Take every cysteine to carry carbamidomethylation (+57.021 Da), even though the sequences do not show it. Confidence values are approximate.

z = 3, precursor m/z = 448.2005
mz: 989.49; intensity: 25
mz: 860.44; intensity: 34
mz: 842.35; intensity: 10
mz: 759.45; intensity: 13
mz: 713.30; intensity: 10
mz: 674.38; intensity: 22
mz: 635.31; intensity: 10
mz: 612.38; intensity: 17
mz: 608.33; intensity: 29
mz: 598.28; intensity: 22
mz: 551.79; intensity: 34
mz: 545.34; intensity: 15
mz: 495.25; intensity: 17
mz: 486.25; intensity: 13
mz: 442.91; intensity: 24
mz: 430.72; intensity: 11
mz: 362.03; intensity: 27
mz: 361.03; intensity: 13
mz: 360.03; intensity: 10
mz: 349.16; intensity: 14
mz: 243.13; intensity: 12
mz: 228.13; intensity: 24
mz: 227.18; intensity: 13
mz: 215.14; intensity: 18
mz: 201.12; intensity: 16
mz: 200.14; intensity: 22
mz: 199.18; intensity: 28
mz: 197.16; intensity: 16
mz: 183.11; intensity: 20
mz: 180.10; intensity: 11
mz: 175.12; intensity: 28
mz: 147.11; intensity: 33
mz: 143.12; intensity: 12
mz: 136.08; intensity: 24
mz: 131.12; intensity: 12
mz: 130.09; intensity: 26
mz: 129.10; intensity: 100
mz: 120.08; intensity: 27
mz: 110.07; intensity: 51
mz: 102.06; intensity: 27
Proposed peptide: LNLCEDGPCHK [0.99]
Elemental formula: C54H87N17O19S2
Share of listed intensity explained: 36%
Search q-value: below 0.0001
Protein: Scavenger receptor class A member 5 (Scara5, Q8K299)
Ion assignments: immonium E (102.06), immonium H (110.07), y(1)-H2O (129.10), y(1)-NH3 (130.09), y(1) (147.11), a(2) (200.14), b(2) (228.13), y(5) (598.28), y(6) (713.30), y(7) (842.35)
Probable co-eluting peptide: KLLEGEEERLK [z=3] - y(4) (545.34), y(5) (674.38), y(7) (860.44), y(8) (989.49)

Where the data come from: Biological source: Mus musculus. Conditions of this sample: genotype: wild type; material: bladder; extract: integral membrane fraction (carbonate-extracted); time: adult. The proteins had been digested by trypsin.